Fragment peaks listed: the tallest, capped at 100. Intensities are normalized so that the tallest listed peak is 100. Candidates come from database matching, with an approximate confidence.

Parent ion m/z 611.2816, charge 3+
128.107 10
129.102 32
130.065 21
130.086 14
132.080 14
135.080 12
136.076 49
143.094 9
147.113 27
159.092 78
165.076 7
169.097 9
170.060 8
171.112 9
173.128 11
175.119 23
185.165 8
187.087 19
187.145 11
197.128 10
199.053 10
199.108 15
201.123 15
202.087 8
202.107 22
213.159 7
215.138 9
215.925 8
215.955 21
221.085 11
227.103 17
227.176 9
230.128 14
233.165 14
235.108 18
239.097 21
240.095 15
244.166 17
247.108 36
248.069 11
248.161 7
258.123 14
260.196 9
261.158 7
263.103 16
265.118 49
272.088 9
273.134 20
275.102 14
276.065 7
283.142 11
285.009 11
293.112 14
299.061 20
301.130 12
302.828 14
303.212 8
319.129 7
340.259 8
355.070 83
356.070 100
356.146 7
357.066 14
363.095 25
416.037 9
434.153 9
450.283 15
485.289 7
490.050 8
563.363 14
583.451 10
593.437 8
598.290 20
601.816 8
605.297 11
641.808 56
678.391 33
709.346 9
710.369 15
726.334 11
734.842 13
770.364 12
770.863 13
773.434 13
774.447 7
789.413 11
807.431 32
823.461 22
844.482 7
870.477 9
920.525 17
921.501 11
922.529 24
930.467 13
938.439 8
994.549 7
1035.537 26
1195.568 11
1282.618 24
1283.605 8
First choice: EYAWSC(cam)DLEDIFRK (99%)
Precursor mass error: -0.9 ppm
Bond coverage: 12 of 13
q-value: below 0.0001
From protein: Caspase-1 (Casp1, P29452)
Peaks accounted for: 159.092 -> Imm-W, 641.808 -> y10++, 265.118 -> a2, 136.076 -> Imm-Y, 678.391 -> y5, 129.102 -> y1-H2O, 807.431 -> y6, 147.113 -> y1, 1035.537 -> y8, 363.095 -> int SC(cam)D, 1282.618 -> y10, 598.290 -> y9++, 920.525 -> y7, 450.283 -> y3, 293.112 -> b2, 563.363 -> y4, 130.086 -> y1-NH3, 275.102 -> b2-H2O, 770.863 -> y12++ isotope, 734.842 -> y11++, 770.364 -> y12++, 726.334 -> y11-NH3++, 1195.568 -> y9, 789.413 -> y6-H2O, 303.212 -> y2

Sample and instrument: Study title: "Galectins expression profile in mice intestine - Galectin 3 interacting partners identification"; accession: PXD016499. Taxon: Mus musculus. Protease for the digest: trypsin. The method of fragmentation was HCD.